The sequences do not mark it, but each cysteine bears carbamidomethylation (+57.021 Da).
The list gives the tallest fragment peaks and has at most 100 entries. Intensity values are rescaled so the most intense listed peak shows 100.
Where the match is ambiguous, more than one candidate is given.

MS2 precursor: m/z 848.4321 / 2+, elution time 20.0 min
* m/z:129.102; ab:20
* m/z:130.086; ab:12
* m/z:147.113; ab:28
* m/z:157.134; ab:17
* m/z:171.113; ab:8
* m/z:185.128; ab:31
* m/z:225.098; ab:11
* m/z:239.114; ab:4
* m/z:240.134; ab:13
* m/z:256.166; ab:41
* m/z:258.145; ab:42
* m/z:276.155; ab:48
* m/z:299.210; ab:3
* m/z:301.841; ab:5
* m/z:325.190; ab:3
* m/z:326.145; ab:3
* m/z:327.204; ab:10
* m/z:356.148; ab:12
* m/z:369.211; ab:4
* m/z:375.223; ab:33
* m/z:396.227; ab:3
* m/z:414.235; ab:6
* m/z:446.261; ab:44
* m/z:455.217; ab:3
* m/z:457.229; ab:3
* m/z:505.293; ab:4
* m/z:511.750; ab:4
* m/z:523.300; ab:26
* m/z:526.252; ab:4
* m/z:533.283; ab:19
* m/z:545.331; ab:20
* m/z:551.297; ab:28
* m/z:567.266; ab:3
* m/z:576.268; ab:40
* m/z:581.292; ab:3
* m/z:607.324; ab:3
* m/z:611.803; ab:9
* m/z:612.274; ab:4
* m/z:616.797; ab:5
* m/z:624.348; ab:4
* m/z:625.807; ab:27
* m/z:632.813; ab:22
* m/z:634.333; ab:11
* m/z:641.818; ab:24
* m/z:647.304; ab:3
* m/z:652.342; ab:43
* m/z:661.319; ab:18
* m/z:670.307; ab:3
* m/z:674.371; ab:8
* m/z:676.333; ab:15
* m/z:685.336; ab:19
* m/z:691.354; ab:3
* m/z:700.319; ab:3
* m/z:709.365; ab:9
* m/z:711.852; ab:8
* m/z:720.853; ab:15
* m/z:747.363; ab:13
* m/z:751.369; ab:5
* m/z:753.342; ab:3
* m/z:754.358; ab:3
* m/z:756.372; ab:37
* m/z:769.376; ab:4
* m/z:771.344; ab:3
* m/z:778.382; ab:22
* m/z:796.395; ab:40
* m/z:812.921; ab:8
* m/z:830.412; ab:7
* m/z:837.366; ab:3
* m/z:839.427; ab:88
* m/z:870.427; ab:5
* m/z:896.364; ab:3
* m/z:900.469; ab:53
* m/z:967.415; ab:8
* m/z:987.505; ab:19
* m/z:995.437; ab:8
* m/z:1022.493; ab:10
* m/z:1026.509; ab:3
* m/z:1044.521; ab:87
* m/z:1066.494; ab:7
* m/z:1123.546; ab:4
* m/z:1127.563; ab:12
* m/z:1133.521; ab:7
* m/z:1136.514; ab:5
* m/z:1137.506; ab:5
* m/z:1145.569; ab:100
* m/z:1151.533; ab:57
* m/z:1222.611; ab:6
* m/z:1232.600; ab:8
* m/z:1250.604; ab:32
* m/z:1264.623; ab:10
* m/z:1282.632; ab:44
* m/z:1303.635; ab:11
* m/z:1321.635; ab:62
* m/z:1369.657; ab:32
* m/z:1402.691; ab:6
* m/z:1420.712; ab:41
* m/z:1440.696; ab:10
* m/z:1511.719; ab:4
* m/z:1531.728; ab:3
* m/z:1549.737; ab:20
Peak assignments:
  147.113 y1
  276.155 y2
  375.223 y3
  446.261 y4
  545.331 y5
  674.371 y6
  900.469 y8
  987.505 y9
  1044.521 y10
  1145.569 y11
  1282.632 y12
  641.818 y12(2+)
  1369.657 y13
  685.336 y13(2+)
  1440.696 y14
  720.853 y14(2+)
  1511.719 y15
  756.372 y15(2+)
  812.921 y16(2+)
  185.128 b2
  256.166 b3
  327.204 b4
  414.235 b5
  551.297 b6
  652.342 b7
  709.365 b8
  796.395 b9
  1022.493 b11
  511.750 b11(2+)
  1151.533 b12
  576.268 b12(2+)
  1250.604 b13
  625.807 b13(2+)
  1321.635 b14
  661.319 b14(2+)
  1420.712 b15
  1549.737 b16
  129.102 y1-H2O
  130.086 y1-NH3
  258.145 y2-H2O
  1026.509 y10-H2O
  1127.563 y11-H2O
  1264.623 y12-H2O
  632.813 y12-H2O(2+)
  676.333 y13-H2O(2+)
  711.852 y14-H2O(2+)
  747.363 y15-H2O(2+)
  396.227 b5-H2O
  533.283 b6-H2O
  634.333 b7-H2O
  691.354 b8-H2O
  778.382 b9-H2O
  1133.521 b12-H2O
  567.266 b12-H2O(2+)
  1232.600 b13-H2O
  616.797 b13-H2O(2+)
  1303.635 b14-H2O
  1402.691 b15-H2O
  1531.728 b16-H2O
  157.134 a2
  299.210 a4
  523.300 a6
  624.348 a7
  1123.546 a12
  1222.611 a13
  839.427 prec-H2O(2+)
  171.113 int(VA)
  225.098 int(SH)
  239.114 int(HT)
  326.145 int(SHT)
  356.148 int(PEE)
  455.217 int(PEEV)
  526.252 int(PEEVA)
Peptide call: ALAASHTGSPEEVAVEK
Match confidence: very strong, 99%
Modifications: none | Precursor mass error: +1.2 ppm | Share of listed intensity explained: 93% | Backbone bonds with an ion: 15 of 16 | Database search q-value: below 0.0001 | Protein: Trehalose-6-phosphate phosphatase (SMACR_07606, A0A8S9A197) | Organism: Sordaria macrospora | Neutral mass: 1694.850 Da

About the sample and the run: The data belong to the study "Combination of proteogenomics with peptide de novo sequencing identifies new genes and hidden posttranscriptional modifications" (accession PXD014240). The specimen is from Sordaria macrospora. Mycelium ground in liquid nitrogen, buffer extraction, ethanol precipitation, trypsin or GluC digestion; fractionated peptides on Ultimate 3000 nanoLC with Q Exactive HF, or unfractionated on Orbitrap Fusion Lumos for label-free quantification and PRM; PEAKS searches. The sample: strain: R19027 (wild type); genotype: wild type; genome: PRJNA391581; material: mycelium; time: 7 days; medium: BMM liquid medium; method: trypsin digestion, pH 8. Protease for the digest: trypsin.